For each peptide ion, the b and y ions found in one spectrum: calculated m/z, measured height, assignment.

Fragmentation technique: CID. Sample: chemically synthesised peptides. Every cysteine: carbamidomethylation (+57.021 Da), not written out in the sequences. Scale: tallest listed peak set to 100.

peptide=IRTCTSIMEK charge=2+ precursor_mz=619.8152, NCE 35
mz 270.192 abund 4 (b2+)
mz 276.155 abund 19 (y2+)
mz 354.683 abund 2 (y6++)
mz 360.179 abund 3 (b6++)
mz 371.240 abund 4 (b3+)
mz 407.196 abund 41 (y3+)
mz 416.721 abund 4 (b7++)
mz 482.241 abund 4 (b8++)
mz 520.280 abund 8 (y4+)
mz 531.271 abund 4 (b4+)
mz 546.762 abund 2 (b9++)
mz 563.273 abund 7 (y9++)
mz 607.312 abund 8 (y5+)
mz 632.318 abund 5 (b5+)
mz 708.360 abund 6 (y6+)
mz 719.350 abund 21 (b6+)
mz 832.435 abund 91 (b7+)
mz 868.390 abund 4 (y7+)
mz 963.475 abund 100 (b8+)
mz 969.438 abund 18 (y8+)
mz 1092.518 abund 94 (b9+)

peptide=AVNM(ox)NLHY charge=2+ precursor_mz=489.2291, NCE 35
mz 171.113 abund 11 (b2+)
mz 182.081 abund 9 (y1+)
mz 285.156 abund 5 (b3+)
mz 319.140 abund 10 (y2+)
mz 398.692 abund 18 (b7++)
mz 404.176 abund 100 (y6++)
mz 432.224 abund 7 (y3+)
mz 453.711 abund 11 (y7++)
mz 546.267 abund 10 (y4+)
mz 659.318 abund 4 (b6+)
mz 693.302 abund 6 (y5+)
mz 796.377 abund 10 (b7+)
mz 807.345 abund 59 (y6+)

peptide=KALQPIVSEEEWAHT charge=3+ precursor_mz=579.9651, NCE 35
mz 257.124 abund 25 (y2+)
mz 257.624 abund 2 (y4++)
mz 269.671 abund 3 (b5++)
mz 313.223 abund 6 (b3+)
mz 322.145 abund 2 (y5++)
mz 326.213 abund 19 (b6++)
mz 328.162 abund 24 (y3+)
mz 375.747 abund 36 (b7++)
mz 386.667 abund 6 (y6++)
mz 419.263 abund 15 (b8++)
mz 441.282 abund 38 (b4+)
mz 451.188 abund 8 (y7++)
mz 483.785 abund 46 (b9++)
mz 494.704 abund 60 (y8++)
mz 514.241 abund 77 (y4+)
mz 538.335 abund 8 (b5+)
mz 544.238 abund 24 (y9++)
mz 548.306 abund 81 (b10++)
mz 612.827 abund 100 (b11++)
mz 643.283 abund 54 (y5+)
mz 649.307 abund 52 (y11++)
mz 651.419 abund 33 (b6+)
mz 705.867 abund 53 (b12++)
mz 713.336 abund 5 (y12++)
mz 741.385 abund 71 (b13++)
mz 750.487 abund 52 (b7+)
mz 772.326 abund 58 (y6+)
mz 805.396 abund 5 (y14++)
mz 809.915 abund 87 (b14++)
mz 837.519 abund 11 (b8+)
mz 901.369 abund 12 (y7+)
mz 966.562 abund 7 (b9+)
mz 988.401 abund 29 (y8+)
mz 1087.469 abund 14 (y9+)
mz 1095.604 abund 3 (b10+)
mz 1224.647 abund 1 (b11+)

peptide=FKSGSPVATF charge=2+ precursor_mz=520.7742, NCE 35
mz 166.086 abund 41 (y1+)
mz 254.132 abund 3 (b5++)
mz 267.134 abund 58 (y2+)
mz 276.171 abund 46 (b2+)
mz 338.171 abund 20 (y3+)
mz 352.192 abund 2 (b7++)
mz 363.203 abund 4 (b3+)
mz 387.711 abund 11 (b8++)
mz 420.224 abund 28 (b4+)
mz 437.239 abund 7 (y4+)
mz 438.235 abund 100 (b9++)
mz 447.240 abund 15 (y9++)
mz 507.256 abund 42 (b5+)
mz 534.292 abund 41 (y5+)
mz 604.309 abund 9 (b6+)
mz 621.324 abund 13 (y6+)
mz 678.346 abund 2 (y7+)
mz 703.377 abund 49 (b7+)
mz 765.378 abund 79 (y8+)
mz 774.414 abund 89 (b8+)
mz 875.462 abund 87 (b9+)
mz 893.473 abund 6 (y9+)

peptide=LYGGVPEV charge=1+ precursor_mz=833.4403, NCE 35
mz 344.182 abund 100 (y3+)
mz 391.198 abund 1 (b4+)
mz 443.250 abund 2 (y4+)
mz 490.266 abund 46 (b5+)
mz 500.271 abund 2 (y5+)
mz 557.293 abund 6 (y6+)
mz 587.319 abund 3 (b6+)
mz 716.361 abund 20 (b7+)
mz 720.356 abund 1 (y7+)

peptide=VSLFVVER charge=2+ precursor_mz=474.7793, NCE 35
mz 175.119 abund 6 (y1+)
mz 187.108 abund 23 (b2+)
mz 300.192 abund 9 (b3+)
mz 304.162 abund 17 (y2+)
mz 381.729 abund 44 (y6++)
mz 403.230 abund 58 (y3+)
mz 425.245 abund 2 (y7++)
mz 447.260 abund 30 (b4+)
mz 502.298 abund 76 (y4+)
mz 546.329 abund 22 (b5+)
mz 645.397 abund 6 (b6+)
mz 649.367 abund 100 (y5+)
mz 762.451 abund 69 (y6+)
mz 774.440 abund 4 (b7+)
mz 849.483 abund 17 (y7+)

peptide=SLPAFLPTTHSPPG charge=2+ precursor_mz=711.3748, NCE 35
mz 270.145 abund 3 (y3+)
mz 369.213 abund 1 (b4+)
mz 516.282 abund 5 (b5+)
mz 595.283 abund 2 (y6+)
mz 611.317 abund 100 (y12++)
mz 625.332 abund 6 (b12++)
mz 629.366 abund 10 (b6+)
mz 667.859 abund 2 (y13++)
mz 673.859 abund 3 (b13++)
mz 696.331 abund 3 (y7+)
mz 793.384 abund 26 (y8+)
mz 827.466 abund 1 (b8+)
mz 906.468 abund 10 (y9+)
mz 1053.536 abund 5 (y10+)
mz 1065.573 abund 2 (b10+)
mz 1124.573 abund 1 (y11+)
mz 1152.605 abund 4 (b11+)
mz 1221.626 abund 2 (y12+)

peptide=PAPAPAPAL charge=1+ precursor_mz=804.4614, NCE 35
mz 266.150 abund 3 (b3+)
mz 300.192 abund 27 (y3+)
mz 337.187 abund 27 (b4+)
mz 434.240 abund 3 (b5+)
mz 468.282 abund 64 (y5+)
mz 505.277 abund 39 (b6+)
mz 539.319 abund 3 (y6+)
mz 602.330 abund 2 (b7+)
mz 636.372 abund 100 (y7+)
mz 673.367 abund 19 (b8+)
mz 707.409 abund 6 (y8+)

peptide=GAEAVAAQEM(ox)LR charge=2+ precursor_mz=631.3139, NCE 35
mz 258.108 abund 3 (b3+)
mz 288.203 abund 9 (y2+)
mz 329.146 abund 15 (b4+)
mz 382.192 abund 3 (y6++)
mz 428.214 abund 32 (b5+)
mz 435.238 abund 14 (y3+)
mz 467.245 abund 3 (y8++)
mz 499.251 abund 39 (b6+)
mz 502.763 abund 6 (y9++)
mz 564.281 abund 35 (y4+)
mz 567.285 abund 8 (y10++)
mz 570.288 abund 31 (b7+)
mz 602.803 abund 4 (y11++)
mz 692.340 abund 43 (y5+)
mz 698.347 abund 17 (b8+)
mz 763.377 abund 72 (y6+)
mz 827.389 abund 11 (b9+)
mz 834.414 abund 100 (y7+)
mz 933.482 abund 18 (y8+)
mz 974.425 abund 11 (b10+)
mz 1004.519 abund 5 (y9+)
mz 1087.509 abund 16 (b11+)

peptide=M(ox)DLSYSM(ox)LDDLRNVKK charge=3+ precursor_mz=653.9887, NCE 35
mz 244.663 abund 1 (y4++)
mz 263.070 abund 9 (b2+)
mz 376.154 abund 13 (b3+)
mz 379.256 abund 4 (y6++)
mz 436.769 abund 4 (y7++)
mz 463.186 abund 3 (b4+)
mz 550.825 abund 2 (y9++)
mz 624.342 abund 5 (y10++)
mz 626.249 abund 12 (b5+)
mz 644.420 abund 7 (y5+)
mz 667.858 abund 8 (y11++)
mz 713.281 abund 2 (b6+)
mz 736.823 abund 1 (b12++)
mz 749.390 abund 37 (y12++)
mz 757.504 abund 2 (y6+)
mz 792.906 abund 100 (y13++)
mz 793.845 abund 34 (b13++)
mz 843.379 abund 4 (b14++)
mz 849.448 abund 46 (y14++)
mz 860.316 abund 2 (b7+)
mz 872.531 abund 2 (y7+)
mz 907.427 abund 14 (b15++)

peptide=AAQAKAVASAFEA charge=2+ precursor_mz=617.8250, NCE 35
mz 219.098 abund 6 (y2+)
mz 271.140 abund 3 (b3+)
mz 342.177 abund 5 (b4+)
mz 356.211 abund 2 (b8++)
mz 366.166 abund 11 (y3+)
mz 399.727 abund 3 (b9++)
mz 435.246 abund 15 (b10++)
mz 437.203 abund 7 (y4+)
mz 447.240 abund 3 (y9++)
mz 470.272 abund 10 (b5+)
mz 482.759 abund 3 (y10++)
mz 508.780 abund 26 (b11++)
mz 524.235 abund 49 (y5+)
mz 541.309 abund 9 (b6+)
mz 546.788 abund 9 (y11++)
mz 573.301 abund 100 (b12++)
mz 582.306 abund 13 (y12++)
mz 595.272 abund 46 (y6+)
mz 640.378 abund 46 (b7+)
mz 694.341 abund 6 (y7+)
mz 711.415 abund 61 (b8+)
mz 765.378 abund 7 (y8+)
mz 798.447 abund 15 (b9+)
mz 869.484 abund 31 (b10+)
mz 893.473 abund 4 (y9+)
mz 964.510 abund 5 (y10+)
mz 1016.552 abund 27 (b11+)

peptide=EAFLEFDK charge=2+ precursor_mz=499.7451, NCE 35
mz 147.113 abund 2 (y1+)
mz 201.087 abund 3 (b2+)
mz 262.140 abund 11 (y2+)
mz 348.155 abund 2 (b3+)
mz 399.705 abund 26 (y6++)
mz 409.208 abund 57 (y3+)
mz 461.239 abund 1 (b4+)
mz 538.251 abund 100 (y4+)
mz 590.282 abund 1 (b5+)
mz 651.335 abund 24 (y5+)
mz 737.350 abund 1 (b6+)
mz 798.403 abund 11 (y6+)

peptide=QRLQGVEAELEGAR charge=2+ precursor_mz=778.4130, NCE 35
mz 303.178 abund 50 (y3+)
mz 526.310 abund 10 (b4+)
mz 545.304 abund 70 (y5+)
mz 674.347 abund 10 (y6+)
mz 682.399 abund 20 (b6+)
mz 714.384 abund 40 (y13++)
mz 745.384 abund 100 (y7+)
mz 811.442 abund 50 (b7+)
mz 874.427 abund 30 (y8+)
mz 973.495 abund 10 (y9+)
mz 1011.522 abund 50 (b9+)
mz 1030.516 abund 50 (y10+)
mz 1124.606 abund 10 (b10+)
mz 1158.575 abund 20 (y11+)
mz 1253.648 abund 50 (b11+)
mz 1271.659 abund 50 (y12+)
mz 1381.707 abund 20 (b13+)

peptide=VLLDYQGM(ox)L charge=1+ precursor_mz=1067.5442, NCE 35
mz 336.159 abund 4 (y3+)
mz 441.271 abund 8 (b4+)
mz 464.217 abund 31 (y4+)
mz 604.334 abund 16 (b5+)
mz 627.281 abund 46 (y5+)
mz 732.393 abund 72 (b6+)
mz 742.308 abund 33 (y6+)
mz 789.414 abund 27 (b7+)
mz 855.392 abund 65 (y7+)
mz 936.450 abund 100 (b8+)
mz 968.476 abund 4 (y8+)